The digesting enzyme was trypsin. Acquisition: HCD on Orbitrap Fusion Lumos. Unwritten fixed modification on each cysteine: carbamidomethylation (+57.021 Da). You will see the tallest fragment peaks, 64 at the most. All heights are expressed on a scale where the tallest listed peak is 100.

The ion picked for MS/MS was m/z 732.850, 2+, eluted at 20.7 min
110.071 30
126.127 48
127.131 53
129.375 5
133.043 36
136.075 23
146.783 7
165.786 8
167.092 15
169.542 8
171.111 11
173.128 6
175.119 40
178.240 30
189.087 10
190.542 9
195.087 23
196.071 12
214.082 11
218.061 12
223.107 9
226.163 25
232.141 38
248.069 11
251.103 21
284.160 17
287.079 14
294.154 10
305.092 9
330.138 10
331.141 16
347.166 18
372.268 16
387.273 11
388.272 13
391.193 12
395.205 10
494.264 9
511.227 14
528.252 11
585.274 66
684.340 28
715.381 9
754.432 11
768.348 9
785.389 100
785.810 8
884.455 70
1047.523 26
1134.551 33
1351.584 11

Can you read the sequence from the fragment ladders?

The 2+ precursor ion, m/z 732.850, has neutral mass 1463.685 Da.

y ladder, starting at 19.018 for water plus a proton, read from the C-terminus:
y1 175.119: +156.101 = R
y3 391.193: +216.074 = a gap consistent with D + T, or E + S
y4 528.252: +137.059 = H
y5 585.274: +57.022 = G
y6 684.340: +99.066 = V
y7 785.389: +101.049 = T
y8 884.455: +99.066 = V
y9 1047.523: +163.068 = Y
y10 1134.551: +87.028 = S
The whole peptide (MH+) lies 330.14 above the last y ion, matching residues not identified by this step

b ladder as read from the N-terminus, with a proton (1.007) as the base:
b2 171.111: +170.104 = a gap consistent with A + V, or G + L/I
b3 331.141: +160.030 = C(+57.02)

Together the steps give [gap 170.104]CSYVTVGH[gap 216.074]R, with each open stretch written as its mass.

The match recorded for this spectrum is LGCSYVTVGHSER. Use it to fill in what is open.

LG weighs 170.106, for the gap of 170.104.
SE weighs 216.075, for the gap of 216.074.
Total: 1463.683 Da calculated, 1463.685 Da from the precursor.

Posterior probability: 0.99
Peak identities: 785.389 is y7, 884.455 is y8, 585.274 is y5, 175.119 is y1, 133.043 is imm. C(cam), 1134.551 is y10, 110.071 is imm. H, 684.340 is y6, 1047.523 is y9, 195.087 is int. GH, 136.075 is imm. Y, 251.103 is int. SY, 331.141 is b3, 167.092 is int. GH-28, 511.227 is y4-17, 287.079 is int. GCS-18, 218.061 is int. GC, 391.193 is y3, 528.252 is y4, 171.111 is b2, 248.069 is int. CS, 294.154 is int. VGH, 395.205 is int. TVGH, 223.107 is int. SY-28, 305.092 is int. GCS